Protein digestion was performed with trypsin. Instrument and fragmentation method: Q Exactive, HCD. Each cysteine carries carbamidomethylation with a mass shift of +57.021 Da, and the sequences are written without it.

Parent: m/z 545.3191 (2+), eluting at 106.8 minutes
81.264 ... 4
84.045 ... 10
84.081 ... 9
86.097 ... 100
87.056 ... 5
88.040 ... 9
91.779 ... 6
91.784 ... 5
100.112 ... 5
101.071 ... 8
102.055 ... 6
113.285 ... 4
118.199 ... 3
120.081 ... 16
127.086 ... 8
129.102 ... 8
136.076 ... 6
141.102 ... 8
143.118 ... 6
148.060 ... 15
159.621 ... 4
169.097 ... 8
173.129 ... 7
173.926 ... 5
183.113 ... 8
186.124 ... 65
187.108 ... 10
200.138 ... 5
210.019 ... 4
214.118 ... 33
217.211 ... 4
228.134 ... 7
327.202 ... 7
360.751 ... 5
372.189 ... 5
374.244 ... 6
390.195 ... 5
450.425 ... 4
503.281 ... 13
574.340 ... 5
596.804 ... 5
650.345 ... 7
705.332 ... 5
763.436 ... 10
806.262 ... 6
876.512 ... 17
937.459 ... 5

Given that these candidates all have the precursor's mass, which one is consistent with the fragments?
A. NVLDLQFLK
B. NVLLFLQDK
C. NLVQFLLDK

Answer: B

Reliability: very strong
Ion assignments:
- imm(L/I), 86.10
- a2, 186.12
- b2, 214.12
- y7, 876.51
- imm(F), 120.08
- y4, 503.28
- y6, 763.44
- imm(Q-NH3), 84.05
- imm(K-NH3), 84.08
- imm(D), 88.04
- y1-H2O, 129.10
- imm(Q), 101.07
- b3, 327.20
- y5, 650.35
- LLF internal, 374.24
- y3-H2O, 372.19
- a1, 87.06
- y3, 390.20